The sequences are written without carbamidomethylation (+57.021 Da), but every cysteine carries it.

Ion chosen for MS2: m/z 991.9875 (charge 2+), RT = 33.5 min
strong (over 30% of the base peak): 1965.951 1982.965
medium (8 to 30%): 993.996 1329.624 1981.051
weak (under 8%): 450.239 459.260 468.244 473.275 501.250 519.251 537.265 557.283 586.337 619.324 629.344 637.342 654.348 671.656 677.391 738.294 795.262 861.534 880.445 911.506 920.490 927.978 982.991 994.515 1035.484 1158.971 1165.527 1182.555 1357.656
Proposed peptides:
  EPIQSVFFFSGDKYYR	strong
Mods: none | Elemental formula: C95H131N21O26 | Error: +1.5 ppm | Backbone bonds with an ion: 6 of 15 | Protein: Vitronectin (VTN, P04004) | Location: 431-446 | Cleavage: one end was not made by the enzyme
Annotated peaks: 450.239 is b4-H2O, 468.244 is b4, 501.250 is y3, 537.265 is b5-H2O, 629.344 is y4, 654.348 is b6, 982.991 is precursor-H2O^2, 1035.484 is y8, 1165.527 is y9-NH3, 1182.555 is y9, 1329.624 is y10, 1982.965 is precursor

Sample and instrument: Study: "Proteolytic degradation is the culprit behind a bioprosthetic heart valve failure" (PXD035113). Origin (species): Homo sapiens. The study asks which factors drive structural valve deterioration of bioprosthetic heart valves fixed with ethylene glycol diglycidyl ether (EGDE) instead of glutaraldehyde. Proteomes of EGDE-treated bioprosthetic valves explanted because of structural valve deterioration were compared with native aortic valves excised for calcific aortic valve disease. Cleaved with trypsin. MS/MS acquired on maXis.